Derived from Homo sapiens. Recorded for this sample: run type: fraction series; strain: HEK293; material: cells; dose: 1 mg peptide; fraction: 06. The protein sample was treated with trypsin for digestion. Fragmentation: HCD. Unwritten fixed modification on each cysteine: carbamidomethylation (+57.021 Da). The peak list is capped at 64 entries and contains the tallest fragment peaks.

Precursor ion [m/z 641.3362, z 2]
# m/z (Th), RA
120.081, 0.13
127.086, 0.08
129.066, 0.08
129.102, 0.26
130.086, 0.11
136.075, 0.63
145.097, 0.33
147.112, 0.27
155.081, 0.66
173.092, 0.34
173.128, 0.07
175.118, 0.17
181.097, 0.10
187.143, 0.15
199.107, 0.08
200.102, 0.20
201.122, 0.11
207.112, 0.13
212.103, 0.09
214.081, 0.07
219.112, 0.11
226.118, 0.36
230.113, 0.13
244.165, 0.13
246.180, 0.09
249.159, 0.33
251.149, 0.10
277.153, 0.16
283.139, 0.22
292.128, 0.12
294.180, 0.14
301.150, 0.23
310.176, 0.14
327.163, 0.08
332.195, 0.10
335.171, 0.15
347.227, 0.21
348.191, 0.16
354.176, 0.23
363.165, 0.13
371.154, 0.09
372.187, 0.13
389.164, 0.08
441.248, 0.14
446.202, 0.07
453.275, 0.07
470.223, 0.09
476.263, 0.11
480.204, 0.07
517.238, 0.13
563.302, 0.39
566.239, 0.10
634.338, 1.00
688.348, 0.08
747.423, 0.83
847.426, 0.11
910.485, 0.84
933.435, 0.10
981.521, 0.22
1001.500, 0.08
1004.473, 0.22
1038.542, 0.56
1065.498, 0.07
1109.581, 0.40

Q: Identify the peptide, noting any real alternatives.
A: ATAGAYIASQ[+0.9840]TVK (prob. 0.99)

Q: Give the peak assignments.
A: 147.11 is y1, 246.18 is y2, 347.23 is y3, 563.30 is y5, 634.34 is y6, 747.42 is y7, 910.49 is y8, 981.52 is y9, 1038.54 is y10, 1109.58 is y11, 173.09 is b2, 301.15 is b4, 372.19 is b5, 129.10 is y1-H2O, 130.09 is y1-NH3, 155.08 is b2-H2O, 226.12 is b3-H2O, 283.14 is b4-H2O, 354.18 is b5-H2O, 517.24 is b6-H2O, 145.10 is a2, 129.07 is int AG, 173.13 is int TV-CO, 200.10 is int AGA, 201.12 is int TV, 212.10 is int TAG-H2O, 230.11 is int TAG, 249.16 is int YI-CO, 277.15 is int YI, 292.13 is int GAY, 348.19 is int AYI, 363.17 is int AGAY, 389.16 is int ASQ[+0.9840]T, 136.08 is immonium Y

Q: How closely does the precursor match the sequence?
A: Calculation gives m/z 641.3379, hence an error of -2.6 ppm.